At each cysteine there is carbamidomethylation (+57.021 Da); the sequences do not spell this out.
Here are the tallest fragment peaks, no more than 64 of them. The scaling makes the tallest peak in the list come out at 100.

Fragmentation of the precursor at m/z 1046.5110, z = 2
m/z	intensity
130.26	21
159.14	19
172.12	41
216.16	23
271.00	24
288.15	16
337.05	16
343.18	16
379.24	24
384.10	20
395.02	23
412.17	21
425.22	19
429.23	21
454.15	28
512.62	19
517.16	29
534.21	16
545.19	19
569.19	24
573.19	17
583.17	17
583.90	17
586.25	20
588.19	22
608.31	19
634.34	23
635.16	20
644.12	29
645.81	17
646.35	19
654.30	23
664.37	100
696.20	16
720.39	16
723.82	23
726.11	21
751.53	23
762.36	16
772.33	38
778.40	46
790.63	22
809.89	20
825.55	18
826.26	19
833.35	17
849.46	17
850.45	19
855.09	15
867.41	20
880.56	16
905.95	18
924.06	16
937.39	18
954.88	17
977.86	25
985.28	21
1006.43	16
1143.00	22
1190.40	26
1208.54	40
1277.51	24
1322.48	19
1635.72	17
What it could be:
#1 GNVWEWLSDNLNPLSGYK, strong, 90%
Chemical formula: C96H138N24O29
Share of listed intensity explained: 29%
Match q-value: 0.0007
Order not shown by the fragments: G1-N2, L7-L11, P13-L14, S15-K18
Matched peaks:
454.15: y4
664.37: y6
778.40: y7
1635.72: y14
172.12: b2
271.00: b3
586.25: b5
772.33: b6
646.35: y6-H2O
569.19: b5-NH3
867.41: b7-H2O
429.23: a4
159.14: immonium W

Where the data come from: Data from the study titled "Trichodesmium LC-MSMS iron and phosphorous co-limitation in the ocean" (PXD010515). organism=Trichodesmium erythraeum IMS101. Experimental condition: strain: IMS101. enzyme=trypsin. Measurements were performed with Orbitrap Fusion as the instrument. Fragments were measured at unit resolution, so match them within 0.5 m/z.